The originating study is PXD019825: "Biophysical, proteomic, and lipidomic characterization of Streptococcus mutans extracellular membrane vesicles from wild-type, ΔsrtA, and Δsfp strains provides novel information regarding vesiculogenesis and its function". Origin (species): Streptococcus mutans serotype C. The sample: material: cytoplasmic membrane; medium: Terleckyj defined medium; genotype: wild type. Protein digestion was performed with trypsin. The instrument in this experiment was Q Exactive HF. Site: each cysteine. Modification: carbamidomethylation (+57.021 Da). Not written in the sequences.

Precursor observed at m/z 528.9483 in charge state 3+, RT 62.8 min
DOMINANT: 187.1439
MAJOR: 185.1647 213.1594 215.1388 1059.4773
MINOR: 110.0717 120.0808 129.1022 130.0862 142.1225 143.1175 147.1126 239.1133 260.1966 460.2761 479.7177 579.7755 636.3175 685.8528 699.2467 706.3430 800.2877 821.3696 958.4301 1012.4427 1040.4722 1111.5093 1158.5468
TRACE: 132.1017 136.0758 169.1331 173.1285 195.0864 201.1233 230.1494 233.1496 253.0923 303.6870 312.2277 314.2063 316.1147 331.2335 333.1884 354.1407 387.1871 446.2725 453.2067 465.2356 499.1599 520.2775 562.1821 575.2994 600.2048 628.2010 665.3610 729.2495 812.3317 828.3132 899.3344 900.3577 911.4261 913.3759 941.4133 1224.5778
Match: TIVLVTHDMDEALK (99%)
Modified residues: none
Formula: C69H117N17O23S
Calculated mass: 1583.8229 Da
Cleavages seen: 12 of 13
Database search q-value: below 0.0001
Protein: Quaternary amine transport ATP-binding protein (IGS65_007385, A0AAX1K1G4)
Location: 192-205
Species: Streptococcus mutans
Precursor neutral mass: 1583.823 Da
Fragment ions: 147.1126 y1+ | 260.1966 y2+ | 331.2335 y3+ | 460.2761 y4+ | 575.2994 y5+ | 706.3430 y6+ | 821.3696 y7+ | 958.4301 y8+ | 479.7177 y8++ | 1059.4773 y9+ | 1158.5468 y10+ | 579.7755 y10++ | 636.3175 y11++ | 685.8528 y12++ | 215.1388 b2+ | 314.2063 b3+ | 129.1022 y1-H2O+ | 130.0862 y1-NH3+ | 187.1439 a2+ | 173.1285 int. VT-CO | 185.1647 int. IV-CO | 201.1233 int. VT | 213.1594 int. IV | 239.1133 int. TH | 253.0923 int. HD | 312.2277 int. VLV | 316.1147 int. DEA | 354.1407 int. THD | 453.2067 int. VTHD | 499.1599 int. HDMD | 110.0717 imm(H)